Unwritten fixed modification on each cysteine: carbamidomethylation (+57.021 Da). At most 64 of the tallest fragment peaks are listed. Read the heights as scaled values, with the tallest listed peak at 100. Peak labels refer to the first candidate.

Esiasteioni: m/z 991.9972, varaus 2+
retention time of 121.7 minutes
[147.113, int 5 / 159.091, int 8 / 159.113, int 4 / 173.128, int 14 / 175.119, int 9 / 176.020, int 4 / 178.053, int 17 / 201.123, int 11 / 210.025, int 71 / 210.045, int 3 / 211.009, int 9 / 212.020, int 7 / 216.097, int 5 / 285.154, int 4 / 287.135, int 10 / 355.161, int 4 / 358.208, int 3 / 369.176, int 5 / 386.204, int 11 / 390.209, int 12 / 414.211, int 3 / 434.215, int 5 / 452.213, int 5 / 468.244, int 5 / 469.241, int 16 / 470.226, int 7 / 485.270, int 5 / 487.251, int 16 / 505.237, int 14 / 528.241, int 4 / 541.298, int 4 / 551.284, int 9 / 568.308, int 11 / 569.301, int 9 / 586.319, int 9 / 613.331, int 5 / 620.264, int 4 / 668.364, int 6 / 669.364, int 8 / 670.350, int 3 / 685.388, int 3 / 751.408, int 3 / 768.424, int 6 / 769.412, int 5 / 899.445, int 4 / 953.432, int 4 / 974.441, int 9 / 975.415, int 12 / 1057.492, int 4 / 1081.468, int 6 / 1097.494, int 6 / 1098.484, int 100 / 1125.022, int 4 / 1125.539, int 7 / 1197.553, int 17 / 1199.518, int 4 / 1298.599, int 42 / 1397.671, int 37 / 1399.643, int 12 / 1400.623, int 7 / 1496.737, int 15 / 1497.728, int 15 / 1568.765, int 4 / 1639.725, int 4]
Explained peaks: nothing assigned
Call: unassigned
Observed mass: 1981.980 Da

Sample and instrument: The study's record names Homo sapiens and Mus musculus. Peptides were generated by digestion with trypsin. Recorded on Q Exactive.